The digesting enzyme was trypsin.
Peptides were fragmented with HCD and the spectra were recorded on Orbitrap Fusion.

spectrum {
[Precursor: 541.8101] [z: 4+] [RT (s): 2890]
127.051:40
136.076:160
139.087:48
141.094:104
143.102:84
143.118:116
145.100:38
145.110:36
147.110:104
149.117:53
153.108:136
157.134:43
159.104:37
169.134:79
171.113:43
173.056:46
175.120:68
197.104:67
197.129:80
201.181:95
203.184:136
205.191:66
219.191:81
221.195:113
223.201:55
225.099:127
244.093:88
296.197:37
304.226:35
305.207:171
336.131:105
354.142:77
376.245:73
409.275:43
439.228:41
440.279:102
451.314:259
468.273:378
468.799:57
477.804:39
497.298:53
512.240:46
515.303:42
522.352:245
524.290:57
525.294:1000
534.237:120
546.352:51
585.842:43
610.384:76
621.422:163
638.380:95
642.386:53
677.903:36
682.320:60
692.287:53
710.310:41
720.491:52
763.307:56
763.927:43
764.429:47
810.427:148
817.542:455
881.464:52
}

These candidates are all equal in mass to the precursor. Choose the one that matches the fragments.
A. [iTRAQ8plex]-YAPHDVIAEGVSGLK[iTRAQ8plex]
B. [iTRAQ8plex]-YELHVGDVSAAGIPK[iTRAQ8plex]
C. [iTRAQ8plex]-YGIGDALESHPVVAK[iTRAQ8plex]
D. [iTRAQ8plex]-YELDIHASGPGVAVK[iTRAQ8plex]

Candidate C, [iTRAQ8plex]-YGIGDALESHPVVAK[iTRAQ8plex]. Matches (b and y ions) = 4 for A, 2 for B, 16 for C and 4 for D.

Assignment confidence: 0.99
Annotation:
- 136.076: imm. Y
- 143.118: internal-GI-28
- 169.134: internal-PV-28
- 171.113: internal-GI
- 173.056: internal-GD
- 197.104: internal-SH-28
- 197.129: internal-PV
- 225.099: internal-SH
- 244.093: internal-GDA
- 296.197: internal-PVV
- 336.131: internal-ESH-18
- 354.142: internal-ESH
- 409.275: y5^2
- 440.279: a1
- 451.314: y1
- 468.273: b1
- 477.804: y6^2
- 497.298: a2
- 522.352: y2
- 525.294: b2
- 585.842: y8^2
- 610.384: a3
- 621.422: y3
- 638.380: b3
- 642.386: y9^2
- 677.903: y10^2
- 720.491: y4
- 763.927: y12^2
- 764.429: y12^2+i
- 810.427: b5
- 817.542: y5
- 881.464: b6